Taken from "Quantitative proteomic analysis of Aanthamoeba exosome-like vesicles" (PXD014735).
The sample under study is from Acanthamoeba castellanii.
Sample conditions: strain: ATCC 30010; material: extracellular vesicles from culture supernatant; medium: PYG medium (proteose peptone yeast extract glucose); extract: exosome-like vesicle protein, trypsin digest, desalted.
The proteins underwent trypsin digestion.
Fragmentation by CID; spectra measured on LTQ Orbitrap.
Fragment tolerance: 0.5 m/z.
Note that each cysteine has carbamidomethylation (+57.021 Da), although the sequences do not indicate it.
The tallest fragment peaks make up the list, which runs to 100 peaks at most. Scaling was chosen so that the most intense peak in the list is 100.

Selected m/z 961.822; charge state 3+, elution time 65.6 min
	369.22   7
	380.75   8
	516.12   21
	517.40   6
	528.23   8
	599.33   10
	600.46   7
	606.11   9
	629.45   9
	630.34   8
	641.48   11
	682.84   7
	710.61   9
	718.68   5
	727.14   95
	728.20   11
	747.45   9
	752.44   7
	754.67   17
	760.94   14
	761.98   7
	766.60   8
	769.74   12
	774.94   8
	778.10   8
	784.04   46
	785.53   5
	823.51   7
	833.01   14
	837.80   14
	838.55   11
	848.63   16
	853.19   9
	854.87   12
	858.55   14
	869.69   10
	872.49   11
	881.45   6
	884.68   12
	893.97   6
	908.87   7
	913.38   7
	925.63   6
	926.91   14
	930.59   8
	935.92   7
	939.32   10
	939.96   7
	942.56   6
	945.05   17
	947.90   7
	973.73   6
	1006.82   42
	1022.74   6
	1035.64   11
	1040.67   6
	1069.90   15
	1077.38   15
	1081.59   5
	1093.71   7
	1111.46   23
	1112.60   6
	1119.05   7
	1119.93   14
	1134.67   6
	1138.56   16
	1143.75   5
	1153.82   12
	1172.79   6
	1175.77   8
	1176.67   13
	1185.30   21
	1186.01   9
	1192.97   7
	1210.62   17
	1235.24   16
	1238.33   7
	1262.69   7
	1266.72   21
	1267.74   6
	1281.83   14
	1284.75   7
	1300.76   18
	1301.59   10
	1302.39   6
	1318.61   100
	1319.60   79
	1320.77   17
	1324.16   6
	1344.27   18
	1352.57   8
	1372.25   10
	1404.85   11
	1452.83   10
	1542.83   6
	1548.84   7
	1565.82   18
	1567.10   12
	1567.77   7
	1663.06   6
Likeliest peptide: ESVVLANAAANAVANGLPSYVGSVLYGNY - 99%
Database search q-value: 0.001 | From protein: Chorismate mutase subfamily protein (ACA1_187750, L8GTD0) | Peptide ends: one end was not made by the enzyme | Residues the ladder does not order: E1-L5, N7-N11, N15-G16, P18-S19, Y20-V21, G22-V24, Y26-Y29
Assigned peaks: 516.12 y(4)+, 629.45 y(5)+ +L, 872.49 y(8)+ +GSV, 1134.67 y(10)+ +YV, 1318.61 y(12)+ +PS, 528.23 b(5)+, 599.33 b(6)+ +A, 1040.67 b(11)+, 1111.46 b(12)+ +A, 1210.62 b(13)+ +V, 1281.83 b(14)+ +A, 641.48 b(14)++, 1452.83 b(16)+ +NG, 727.14 b(16)++, 1565.82 b(17)+ +L, 1006.82 b(21)++, 1119.05 b(24)-H2O++, 1175.77 b(25)-H2O++, 1112.60 b(12)+ isotope, 1319.60 y(12)+ isotope